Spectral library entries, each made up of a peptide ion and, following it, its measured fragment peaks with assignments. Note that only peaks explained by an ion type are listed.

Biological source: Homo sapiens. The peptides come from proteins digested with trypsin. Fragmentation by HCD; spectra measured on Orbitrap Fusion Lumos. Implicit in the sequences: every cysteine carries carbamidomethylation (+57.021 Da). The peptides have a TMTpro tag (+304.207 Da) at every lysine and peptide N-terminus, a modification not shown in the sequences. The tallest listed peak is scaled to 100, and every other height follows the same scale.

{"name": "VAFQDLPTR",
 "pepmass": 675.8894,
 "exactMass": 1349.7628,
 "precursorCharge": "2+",
 "mz": [175.119, 199.108, 259.140, 305.214, 356.193, 373.219, 376.288, 404.283, 462.199, 468.293, 469.277, 475.321, 486.303, 584.304, 594.395, 601.331, 622.389, 666.883, 729.389, 750.449, 865.475, 876.458, 947.495, 950.567, 978.559],
 "intensity": [12, 2, 2, 8, 18, 14, 8, 19, 2, 2, 4, 11, 100, 1, 2, 3, 8, 3, 3, 4, 57, 5, 20, 2, 13],
 "label": ["y1", "internal PT", "y2-NH3", "cleaved tag", "y3-NH3", "y3", "a1", "b1", "internal AFQD", "y4-H2O", "y4-NH3", "b2", "y4", "y5-NH3", "a3", "y5", "b3", "p-H2O^2+", "y6", "b4", "b5", "y7", "y8", "a6", "b6"]}
Match confidence: almost certain, 99%

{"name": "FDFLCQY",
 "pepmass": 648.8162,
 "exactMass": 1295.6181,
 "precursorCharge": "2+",
 "mz": [120.081, 136.076, 182.081, 274.122, 289.097, 292.130, 293.114, 305.215, 310.140, 424.289, 452.161, 452.284, 453.145, 470.171, 567.311, 686.385, 714.379, 799.469, 827.464, 959.499, 987.495],
 "intensity": [9, 5, 8, 2, 15, 24, 18, 2, 4, 3, 2, 8, 9, 3, 64, 16, 100, 15, 50, 7, 8],
 "label": ["imm. F", "imm. Y", "y1", "internal LC", "internal CQ", "y2-H2O", "y2-NH3", "cleaved tag", "y2", "a1", "y3-H2O", "b1", "y3-NH3", "y3", "b2", "a3", "b3", "a4", "b4", "a5", "b5"]}
Match confidence: almost certain, 99%

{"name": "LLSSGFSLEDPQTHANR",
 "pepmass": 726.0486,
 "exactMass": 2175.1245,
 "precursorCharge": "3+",
 "mz": [120.081, 175.119, 289.161, 360.199, 403.207, 412.212, 418.299, 497.258, 531.383, 598.306, 618.416, 687.438, 705.446, 744.459, 762.468, 806.391, 823.417, 881.542, 909.538, 938.444, 978.558, 996.569, 1049.477, 1067.488, 1180.572, 1267.605, 1353.724],
 "intensity": [36, 5, 6, 9, 9, 33, 15, 11, 23, 17, 14, 5, 11, 10, 51, 8, 100, 9, 18, 19, 19, 24, 6, 21, 10, 11, 18],
 "label": ["imm. F", "y1", "y2", "y3", "y7-H2O^2+", "y7^2+", "b1", "y4", "b2", "y5", "b3", "b4-H2O", "b4", "b5-H2O", "b5", "y7-NH3", "y7", "a6", "b6", "y8", "b7-H2O", "b7", "y9-H2O", "y9", "y10", "y11", "b10"]}
Match confidence: almost certain, 99%

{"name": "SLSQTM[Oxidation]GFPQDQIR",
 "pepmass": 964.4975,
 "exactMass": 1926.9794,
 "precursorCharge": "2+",
 "mz": [175.119, 271.176, 305.214, 364.251, 392.246, 416.261, 477.336, 505.330, 514.264, 592.363, 720.420, 739.372, 756.399, 793.473, 821.470, 903.468, 904.507, 932.497, 955.491, 960.487, 961.525, 1108.595, 1144.581, 1172.593, 1272.632, 1359.663, 1423.656, 1448.732, 1472.747, 1512.725],
 "intensity": [7, 2, 2, 2, 7, 17, 2, 5, 1, 6, 5, 2, 9, 3, 4, 3, 2, 100, 3, 4, 2, 9, 5, 5, 3, 7, 3, 2, 3, 2],
 "label": ["y1", "y2-NH3", "cleaved tag", "a1", "b1", "y3", "a2", "b2", "y4-NH3", "b3", "b4", "y6-NH3", "y6", "a5", "b5", "y7", "b6-CH4SO", "p-CH4SO^2+", "p-H2O^2+", "y8", "b7-CH4SO", "b8-CH4SO", "y10-CH4SO", "b8", "y11-CH4SO", "y12-CH4SO", "y12", "b11-CH4SO", "y13-CH4SO", "b11"]}
Match confidence: almost certain, 99%

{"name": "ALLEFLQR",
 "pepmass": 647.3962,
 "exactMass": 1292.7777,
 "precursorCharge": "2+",
 "mz": [120.081, 175.119, 286.150, 305.214, 376.251, 489.334, 563.329, 602.420, 692.373, 731.461, 850.534, 878.528, 991.611],
 "intensity": [36, 100, 16, 20, 31, 16, 78, 43, 23, 88, 15, 68, 30],
 "label": ["imm. F", "y1", "y2-NH3", "cleaved tag", "b1", "b2", "y4", "b3", "y5", "b4", "a5", "b5", "b6"]}
Match confidence: almost certain, 99%